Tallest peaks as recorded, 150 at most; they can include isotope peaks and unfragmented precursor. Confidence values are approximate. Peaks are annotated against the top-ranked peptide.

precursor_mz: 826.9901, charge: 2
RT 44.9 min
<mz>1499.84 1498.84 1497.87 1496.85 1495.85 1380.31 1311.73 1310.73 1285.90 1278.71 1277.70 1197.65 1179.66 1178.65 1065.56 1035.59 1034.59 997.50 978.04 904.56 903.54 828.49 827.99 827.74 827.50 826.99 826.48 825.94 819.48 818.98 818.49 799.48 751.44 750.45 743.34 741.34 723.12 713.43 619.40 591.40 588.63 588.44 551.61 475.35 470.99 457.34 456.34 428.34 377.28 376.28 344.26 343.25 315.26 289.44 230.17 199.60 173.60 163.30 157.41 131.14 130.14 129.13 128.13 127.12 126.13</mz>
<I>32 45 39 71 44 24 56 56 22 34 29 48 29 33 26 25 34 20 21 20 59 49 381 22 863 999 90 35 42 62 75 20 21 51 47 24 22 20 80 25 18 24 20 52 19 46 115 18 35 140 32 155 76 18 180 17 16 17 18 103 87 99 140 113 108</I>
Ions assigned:
376.28  y(1)
475.35  y(2)
588.44  y(3)
903.54  y(6)
1034.59  y(7)
1197.65  y(8)
1310.73  y(9)
343.25  b(1)
456.34  b(2)
619.40  b(3)
750.45  b(4)
1065.56  b(7)
1178.65  b(8)
1277.70  b(9)
799.48  y(5)-NH3
315.26  a(1)
428.34  a(2)
591.40  a(3)
818.49  prec-NH3++
826.99  prec++
230.17  tag ion
126.13  reporter ion
127.12  reporter ion
128.13  reporter ion
129.13  reporter ion
130.14  reporter ion
131.14  reporter ion
344.26  b(1) isotope
377.28  y(1) isotope
457.34  b(2) isotope
818.98  prec-NH3++ isotope
819.48  prec-NH3++ 2nd isotope
827.50  prec++ isotope
827.99  prec++ 2nd isotope
1035.59  y(7) isotope
1179.66  b(8) isotope
1278.71  b(9) isotope
1311.73  y(9) isotope
Candidate sequences:
  [+229.1629]-ILYMSNNLVK[+229.1629]	0.99
Formula: C70[13C]8H131N15[15N]2O19S
Precursor mass error: -4.9 ppm
Share of listed intensity explained: 85%
From protein: Dynein axonemal light chain 1 (Dnal1, Q05A62)
Residues: 119-128
Precursor neutral mass: 1651.966 Da
Order not fixed by the main ion series: S5-N7

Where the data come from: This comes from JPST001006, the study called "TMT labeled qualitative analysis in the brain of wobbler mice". The material is from Mus musculus. Digestion: trypsin. The mass spectrometer used for acquisition was Q Exactive.